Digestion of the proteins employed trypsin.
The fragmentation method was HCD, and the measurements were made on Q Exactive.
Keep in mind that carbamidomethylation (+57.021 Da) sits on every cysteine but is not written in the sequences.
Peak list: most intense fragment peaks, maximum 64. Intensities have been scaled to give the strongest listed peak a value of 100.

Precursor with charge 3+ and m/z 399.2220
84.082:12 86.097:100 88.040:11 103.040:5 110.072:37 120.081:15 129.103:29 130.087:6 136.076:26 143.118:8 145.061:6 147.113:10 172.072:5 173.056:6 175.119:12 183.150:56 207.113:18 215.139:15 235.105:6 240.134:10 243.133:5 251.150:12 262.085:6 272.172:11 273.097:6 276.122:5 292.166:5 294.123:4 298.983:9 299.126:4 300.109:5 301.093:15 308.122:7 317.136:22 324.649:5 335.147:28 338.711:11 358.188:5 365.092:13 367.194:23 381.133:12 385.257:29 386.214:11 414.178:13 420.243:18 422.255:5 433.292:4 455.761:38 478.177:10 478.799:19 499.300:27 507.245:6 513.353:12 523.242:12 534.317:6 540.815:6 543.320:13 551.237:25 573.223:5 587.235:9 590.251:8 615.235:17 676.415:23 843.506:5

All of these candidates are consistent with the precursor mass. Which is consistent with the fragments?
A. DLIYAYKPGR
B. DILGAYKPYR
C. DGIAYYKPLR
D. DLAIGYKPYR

DGIAYYKPLR, candidate C. The b and y ion matches total 2 for A, 2 for B, 9 for C and 2 for D.

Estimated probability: 0.99
Labelled peaks:
- 175.119: y1
- 385.257: y3
- 513.353: y4
- 676.415: y5
- 338.711: y5++
- 420.243: y6++
- 455.761: y7++
- 540.815: y9++
- 173.056: b2
- 88.040: a1
- 145.061: a2
- 84.082: immonium K-NH3
- 86.097: immonium L/I
- 136.076: immonium Y